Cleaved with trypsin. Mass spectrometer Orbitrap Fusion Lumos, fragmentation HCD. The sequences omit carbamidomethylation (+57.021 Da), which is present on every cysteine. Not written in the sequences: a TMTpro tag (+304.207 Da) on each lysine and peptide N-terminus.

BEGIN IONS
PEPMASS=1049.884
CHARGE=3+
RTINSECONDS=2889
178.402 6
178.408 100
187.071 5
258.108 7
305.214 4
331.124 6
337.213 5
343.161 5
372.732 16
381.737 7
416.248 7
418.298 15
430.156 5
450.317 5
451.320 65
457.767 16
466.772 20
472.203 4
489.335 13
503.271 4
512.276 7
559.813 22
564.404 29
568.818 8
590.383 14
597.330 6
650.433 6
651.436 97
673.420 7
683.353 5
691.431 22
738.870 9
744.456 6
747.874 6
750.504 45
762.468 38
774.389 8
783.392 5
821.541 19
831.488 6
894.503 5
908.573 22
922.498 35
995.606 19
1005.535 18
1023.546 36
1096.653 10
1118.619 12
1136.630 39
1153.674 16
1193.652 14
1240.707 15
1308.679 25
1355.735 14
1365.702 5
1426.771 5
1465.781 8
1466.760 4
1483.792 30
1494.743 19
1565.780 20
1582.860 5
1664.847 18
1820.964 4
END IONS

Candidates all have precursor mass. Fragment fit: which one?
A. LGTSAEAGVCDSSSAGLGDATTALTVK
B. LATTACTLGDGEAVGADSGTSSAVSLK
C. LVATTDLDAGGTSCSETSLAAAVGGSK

(B)
Matching b and y ions: 4 for A, 28 for B and 3 for C.

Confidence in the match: 0.99
Peak annotations: 651.436 y3; 451.320 y1; 750.504 y4; 1136.630 b8; 762.468 b5; 1023.546 b7; 922.498 b6; 1483.792 y13; 564.404 y2; 1308.679 b10; 908.573 y6; 691.431 b4; 1565.780 b13; 1494.743 b12; 821.541 y5; 995.606 y7; 1005.535 b7-H2O; 1664.847 b14; 1153.674 y9; 418.298 b1; 1240.707 y10; 1193.652 b9; 1355.735 y11; 590.383 b3; 489.335 b2; 1118.619 b8-H2O; 1096.653 y8; 1465.781 y13-H2O; 673.420 b4-H2O; 258.108 internal-GEA; 744.456 b5-H2O; 331.124 internal-GADS; 1582.860 y14; 1365.702 b11; 894.503 a6; 1426.771 y12; 187.071 internal-GE; 343.161 internal-LGDG; 305.214 whole tag; 1466.760 y13-NH3